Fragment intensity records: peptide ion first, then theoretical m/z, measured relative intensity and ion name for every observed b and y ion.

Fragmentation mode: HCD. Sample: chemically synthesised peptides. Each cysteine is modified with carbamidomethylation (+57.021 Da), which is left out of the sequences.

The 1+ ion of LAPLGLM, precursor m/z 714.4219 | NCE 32
(150.0583 5) = y1
(185.1284 4) = b2
(263.1424 4) = y2
(282.1812 16) = b3
(320.1638 4) = y3
(433.2479 4) = y4
(452.2867 16) = b5
(530.3007 100) = y5
(565.3708 10) = b6
(601.3378 7) = y6

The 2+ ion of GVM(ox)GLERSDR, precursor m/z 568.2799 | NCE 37
(157.0972 33) = b2
(175.1190 100) = y1
(290.1459 5) = y2
(304.1326 4) = b3
(331.6645 2) = y5^2
(361.1540 3) = b4
(377.1779 12) = y3
(380.1945 3) = b7^2
(388.2065 2) = y6^2
(416.7172 21) = y7^2
(474.2381 2) = b5
(490.2349 4) = y8^2
(533.2791 4) = y4
(662.3217 2) = y5
(759.3818 5) = b7
(832.4272 2) = y7
(961.4407 8) = b9
(979.4626 3) = y8

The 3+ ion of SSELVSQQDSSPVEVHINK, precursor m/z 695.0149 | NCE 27
(147.1128 4) = y1
(175.0713 16) = b2
(261.1557 12) = y2
(304.1139 45) = b3
(370.2085 2) = y6^2
(374.2398 7) = y3
(417.1980 44) = b4
(468.2691 19) = y8^2
(511.2987 20) = y4
(511.7851 5) = y9^2
(516.2664 22) = b5
(555.3011 2) = y10^2
(603.2985 4) = b6
(610.3671 7) = y5
(612.8146 4) = y11^2
(676.8439 18) = y12^2
(739.4097 13) = y6
(740.8732 8) = y13^2
(784.3892 100) = y14^2
(833.9234 56) = y15^2
(838.4781 3) = y7
(859.4156 2) = b8
(890.4654 26) = y16^2
(935.5309 34) = y8
(954.9867 12) = y17^2
(974.4425 1) = b9
(998.5027 1) = y18^2
(1022.5629 9) = y9
(1109.5950 10) = y10
(1148.5066 1) = b11
(1224.6219 10) = y11
(1352.6804 4) = y12

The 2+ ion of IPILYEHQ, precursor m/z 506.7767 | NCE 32
(147.0764 18) = y1
(211.1441 56) = b2
(284.1353 32) = y2
(324.2282 22) = b3
(413.1779 13) = y3
(450.2347 46) = y7^2
(576.2413 36) = y4
(689.3253 100) = y5
(802.4094 47) = y6
(899.4622 35) = y7